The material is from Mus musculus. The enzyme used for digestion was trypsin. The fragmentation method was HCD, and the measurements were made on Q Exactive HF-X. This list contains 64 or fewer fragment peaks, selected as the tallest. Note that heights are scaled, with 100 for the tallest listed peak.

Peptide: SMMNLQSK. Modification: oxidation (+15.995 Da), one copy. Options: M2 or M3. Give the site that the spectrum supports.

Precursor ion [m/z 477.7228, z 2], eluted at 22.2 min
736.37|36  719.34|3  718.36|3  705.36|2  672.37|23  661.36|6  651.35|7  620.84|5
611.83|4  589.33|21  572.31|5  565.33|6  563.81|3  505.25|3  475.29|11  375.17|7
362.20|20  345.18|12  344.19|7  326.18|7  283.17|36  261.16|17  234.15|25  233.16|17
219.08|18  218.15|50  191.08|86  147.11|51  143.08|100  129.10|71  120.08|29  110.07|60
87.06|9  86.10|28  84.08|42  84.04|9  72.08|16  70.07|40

On the basis of b2 at 219.08 and y6 at 736.37, the site that fits is M3, not M2. The modification is on M3: SMM(ox)NLQSK.

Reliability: very high
Explained peaks:
Imm-Q-NH3 84.04
Imm-K-NH3 84.08
Imm-L/I 86.10
Imm-N 87.06
y1-H2O 129.10
y1 147.11
a2 191.08
b2 219.08
y2 234.15
y3-H2O 344.19
y3-NH3 345.18
y3 362.20
internal M(ox)NL 375.17
y4 475.29
y5-NH3 572.31
y5 589.33
y6-CH4SO 672.37
y6-NH3 719.34
y6 736.37